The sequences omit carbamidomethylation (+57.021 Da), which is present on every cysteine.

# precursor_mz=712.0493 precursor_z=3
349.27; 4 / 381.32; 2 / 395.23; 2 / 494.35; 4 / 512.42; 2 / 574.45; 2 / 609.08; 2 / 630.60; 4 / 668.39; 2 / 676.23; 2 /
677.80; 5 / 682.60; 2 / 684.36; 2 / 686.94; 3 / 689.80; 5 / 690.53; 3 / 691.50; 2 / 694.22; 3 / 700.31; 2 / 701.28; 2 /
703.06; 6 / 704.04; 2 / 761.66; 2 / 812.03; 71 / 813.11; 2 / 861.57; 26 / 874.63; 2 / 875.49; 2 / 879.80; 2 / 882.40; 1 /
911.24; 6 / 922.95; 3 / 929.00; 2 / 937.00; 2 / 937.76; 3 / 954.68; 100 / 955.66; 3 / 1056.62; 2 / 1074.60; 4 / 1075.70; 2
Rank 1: LISVVPSIDTGVCDQQTR[+10.0083]K[+8.0142] (confidence 0.90)
Modifications: a heavy SILAC label on R18 and a heavy SILAC label on K19
Elemental formula: C77[13C]12H154N20[15N]6O31S
Precursor mass error: +2.0 ppm
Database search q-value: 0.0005
Source protein: Thiol peroxidase (tpx, P66954)
Position in protein: 48-66
Organism: Staphylococcus aureus
Neutral mass: 2133.126 Da
Residues the ladder does not order: P6-K19
Interpreted peaks:
954.68: y17++
812.03: y14++
861.57: y15++
911.24: y16++
494.35: b5-H2O

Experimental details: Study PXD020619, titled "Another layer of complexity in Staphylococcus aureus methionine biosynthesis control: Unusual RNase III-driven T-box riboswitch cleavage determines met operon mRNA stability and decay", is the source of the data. Source organism: Staphylococcus aureus subsp. aureus str. Newman. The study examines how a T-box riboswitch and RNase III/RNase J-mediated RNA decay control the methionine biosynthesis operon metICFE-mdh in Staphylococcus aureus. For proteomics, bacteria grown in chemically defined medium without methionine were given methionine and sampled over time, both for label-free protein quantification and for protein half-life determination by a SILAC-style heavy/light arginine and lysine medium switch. The peptides result from digestion with trypsin. Precursor fragmentation: CID. Fragment tolerance: 0.5 m/z.